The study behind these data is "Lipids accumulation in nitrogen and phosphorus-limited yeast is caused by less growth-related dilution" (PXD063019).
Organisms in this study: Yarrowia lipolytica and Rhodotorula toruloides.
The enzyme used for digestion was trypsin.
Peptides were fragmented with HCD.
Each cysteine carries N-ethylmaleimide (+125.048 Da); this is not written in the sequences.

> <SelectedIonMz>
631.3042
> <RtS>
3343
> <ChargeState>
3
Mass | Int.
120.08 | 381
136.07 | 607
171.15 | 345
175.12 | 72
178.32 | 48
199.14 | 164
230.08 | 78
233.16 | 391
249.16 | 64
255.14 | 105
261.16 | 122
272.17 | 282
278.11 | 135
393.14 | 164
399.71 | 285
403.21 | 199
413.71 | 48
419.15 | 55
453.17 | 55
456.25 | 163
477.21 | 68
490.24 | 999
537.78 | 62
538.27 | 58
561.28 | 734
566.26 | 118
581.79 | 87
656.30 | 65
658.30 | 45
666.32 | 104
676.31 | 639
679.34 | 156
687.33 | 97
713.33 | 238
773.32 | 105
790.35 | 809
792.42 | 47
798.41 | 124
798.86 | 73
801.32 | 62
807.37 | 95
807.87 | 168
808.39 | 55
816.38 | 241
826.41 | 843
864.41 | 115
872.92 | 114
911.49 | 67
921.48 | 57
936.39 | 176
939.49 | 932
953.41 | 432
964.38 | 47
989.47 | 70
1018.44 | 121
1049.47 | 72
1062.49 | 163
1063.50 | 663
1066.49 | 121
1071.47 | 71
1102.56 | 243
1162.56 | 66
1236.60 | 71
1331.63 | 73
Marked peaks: 490.24 [y(4)]; 939.49 [b(8)]; 826.41 [b(7)]; 790.35 [y(7)]; 561.28 [y(5)]; 676.31 [y(6)]; 136.07 [imm. Y]; 953.41 [y(8)]; 233.16 [a(2)]; 120.08 [imm. F]; 272.17 [y(2)]; 1102.56 [b(9)]; 816.38 [y(14)^2+]; 713.33 [b(6)]; 403.21 [y(3)]; 936.39 [y(8)-NH3]; 807.87 [y(14)-NH3^2+]; 393.14 [internal YND]; 278.11 [internal YN]; 798.41 [a(7)]; 261.16 [b(2)]; 1066.49 [y(9)]; 864.41 [y(15)-NH3^2+]; 872.92 [y(15)^2+]; 255.14 [y(2)-NH3]; 773.32 [y(7)-NH3]; 666.32 [b(11)^2+]; 687.33 [y(12)^2+]; 807.37 [y(14)-H2O^2+]; 581.79 [y(10)-NH3^2+]; 230.08 [internal ND]; 1331.63 [b(11)]; 1049.47 [y(9)-NH3]; 175.12 [y(1)]; 1236.60 [y(11)]; 477.21 [y(8)^2+]; 911.49 [a(8)]; 1162.56 [y(10)-NH3]; 656.30 [b(5)]; 921.48 [b(8)-H2O]; 453.17 [internal EEHG]; 413.71 [b(7)^2+]; 658.30 [y(6)-H2O]
Top hit: FLEEHGIIYNDASMPR, 0.99
PTMs: none; Calculated mass: 1890.8934 Da; Precursor error: -1.4 ppm; Explained intensity: 79%; Cleavages seen: 14 of 15; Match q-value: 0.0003